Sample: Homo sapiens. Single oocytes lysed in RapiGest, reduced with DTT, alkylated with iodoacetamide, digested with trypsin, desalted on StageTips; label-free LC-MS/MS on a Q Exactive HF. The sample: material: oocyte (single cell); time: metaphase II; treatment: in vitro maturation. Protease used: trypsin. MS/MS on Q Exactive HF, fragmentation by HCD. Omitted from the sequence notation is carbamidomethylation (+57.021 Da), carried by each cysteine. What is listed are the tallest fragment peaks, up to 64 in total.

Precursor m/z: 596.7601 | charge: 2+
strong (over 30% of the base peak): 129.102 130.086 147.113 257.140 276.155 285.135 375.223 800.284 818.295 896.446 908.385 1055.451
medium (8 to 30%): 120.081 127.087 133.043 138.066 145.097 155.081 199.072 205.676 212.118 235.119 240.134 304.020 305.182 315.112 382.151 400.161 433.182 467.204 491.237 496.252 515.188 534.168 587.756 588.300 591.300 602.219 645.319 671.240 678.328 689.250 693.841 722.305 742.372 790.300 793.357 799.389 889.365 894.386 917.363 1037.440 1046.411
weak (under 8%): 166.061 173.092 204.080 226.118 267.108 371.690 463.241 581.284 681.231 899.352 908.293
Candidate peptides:
1) HFDDSSEVEK, probability 99%
Mass error: +1.0 ppm
Backbone bonds with an ion: 9 of 9
Source protein: NACHT, LRR and PYD domains-containing protein 13 (NLRP13, Q86W25)
Residues: 398-407
Taxon: Homo sapiens
Assignments: imm F 120.081 | y(1)-H2O 129.102 | y(1)-NH3 130.086 | y(1) 147.113 | a(2) 257.140 | y(2) 276.155 | b(2) 285.135 | y(3) 375.223 | b(3)-H2O 382.151 | b(3) 400.161 | b(4) 515.188 | prec-H2O 2+ 587.756 | y(5) 591.300 | b(5) 602.219 | b(6)-H2O 671.240 | y(6) 678.328 | b(6) 689.250 | a(7) 790.300 | y(7) 793.357 | b(7)-H2O 800.284 | b(7) 818.295 | a(8) 889.365 | b(8)-H2O 899.352 | y(8) 908.385 | b(8) 917.363 | y(9)-H2O 1037.440 | b(9) 1046.411 | y(9) 1055.451